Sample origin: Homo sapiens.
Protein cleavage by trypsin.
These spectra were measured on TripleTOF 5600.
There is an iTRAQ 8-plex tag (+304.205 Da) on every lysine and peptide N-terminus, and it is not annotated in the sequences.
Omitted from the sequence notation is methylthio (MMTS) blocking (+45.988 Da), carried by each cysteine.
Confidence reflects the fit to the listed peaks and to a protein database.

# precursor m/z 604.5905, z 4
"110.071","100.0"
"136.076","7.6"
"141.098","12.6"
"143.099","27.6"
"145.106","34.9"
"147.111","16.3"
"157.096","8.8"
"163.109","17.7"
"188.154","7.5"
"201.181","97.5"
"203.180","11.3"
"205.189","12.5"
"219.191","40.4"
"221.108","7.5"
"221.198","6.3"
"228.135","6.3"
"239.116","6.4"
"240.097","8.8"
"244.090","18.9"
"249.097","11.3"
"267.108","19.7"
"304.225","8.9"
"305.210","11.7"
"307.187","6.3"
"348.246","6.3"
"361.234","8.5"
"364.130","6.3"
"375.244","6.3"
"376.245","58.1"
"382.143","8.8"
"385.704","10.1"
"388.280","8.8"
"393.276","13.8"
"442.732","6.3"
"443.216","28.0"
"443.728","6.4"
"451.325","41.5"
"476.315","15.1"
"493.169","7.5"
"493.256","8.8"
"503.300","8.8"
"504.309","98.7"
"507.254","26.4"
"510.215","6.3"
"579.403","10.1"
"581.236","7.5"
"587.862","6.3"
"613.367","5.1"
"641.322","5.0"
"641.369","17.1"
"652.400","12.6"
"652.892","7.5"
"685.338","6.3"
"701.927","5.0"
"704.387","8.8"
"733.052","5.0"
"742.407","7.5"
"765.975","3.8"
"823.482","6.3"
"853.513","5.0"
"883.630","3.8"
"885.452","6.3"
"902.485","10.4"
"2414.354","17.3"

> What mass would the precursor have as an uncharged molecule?
First m/z − 1.00728, then × 4: 2414.333 Da.

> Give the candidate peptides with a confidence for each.
  AQHEDQVEQYKK (confidence 0.99)

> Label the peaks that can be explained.
H immonium at 110.071, Y immonium at 136.076, int(QV) at 228.135, int(HE-CO) at 239.116, int(HE-H2O) at 249.097, int(HE) at 267.108, b1 at 376.245, b4++ at 385.704, b5++ at 443.216, y1 at 451.325, a2 at 476.315, b2 at 504.309, b6++ at 507.254, a3 at 613.367, b3 at 641.369, y5++ at 652.400, b9++ at 685.338, y6++ at 701.927, y8++ at 823.482, y2 at 883.630, b5 at 885.452

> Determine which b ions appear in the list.
b1, b2, b3, b4, b5, b6 and b9.

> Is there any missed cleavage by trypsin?
Yes; the enzyme missed 1, after K11.